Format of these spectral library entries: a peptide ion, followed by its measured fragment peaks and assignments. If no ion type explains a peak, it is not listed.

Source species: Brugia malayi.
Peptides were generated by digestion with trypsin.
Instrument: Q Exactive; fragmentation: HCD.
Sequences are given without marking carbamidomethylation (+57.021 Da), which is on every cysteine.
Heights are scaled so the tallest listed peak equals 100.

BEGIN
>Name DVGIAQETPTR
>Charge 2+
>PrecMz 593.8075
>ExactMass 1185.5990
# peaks
143.117 = 28 "internal GI-CO",
171.112 = 19 "internal GI",
175.119 = 9 "y(1)",
187.107 = 100 "a(2)",
215.102 = 40 "b(2)",
242.149 = 8 "internal GIA",
272.123 = 49 "b(3)",
356.190 = 17 "y(3)-NH3",
357.211 = 17 "a(4)",
373.218 = 23 "y(3)",
385.207 = 5 "b(4)",
474.264 = 28 "y(4)",
603.307 = 21 "y(5)",
731.363 = 21 "y(6)",
802.403 = 92 "y(7)",
972.508 = 33 "y(9)"
END
Assignment confidence: confident, 99%

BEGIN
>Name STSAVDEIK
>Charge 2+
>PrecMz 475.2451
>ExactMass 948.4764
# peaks
102.055 = 7 "immonium E",
129.102 = 34 "y(1)-H2O",
130.086 = 24 "y(1)-NH3",
147.112 = 42 "y(1)",
161.091 = 83 "a(2)",
171.076 = 37 "b(2)-H2O",
189.086 = 69 "b(2)",
240.133 = 6 "internal SAV-H2O",
258.107 = 19 "b(3)-H2O",
258.143 = 4 "internal SAV",
260.195 = 37 "y(2)",
286.138 = 9 "internal AVD",
329.144 = 8 "b(4)-H2O",
344.144 = 20 "internal VDE",
371.227 = 12 "y(3)-H2O",
372.198 = 9 "y(7)-H2O²⁺",
373.170 = 11 "internal SAVD",
389.237 = 8 "y(3)",
415.181 = 4 "internal AVDE",
466.237 = 23 "prec-H2O²⁺",
504.263 = 27 "y(4)",
603.332 = 33 "y(5)",
674.369 = 31 "y(6)",
761.400 = 100 "y(7)"
END
Assignment confidence: confident, 99%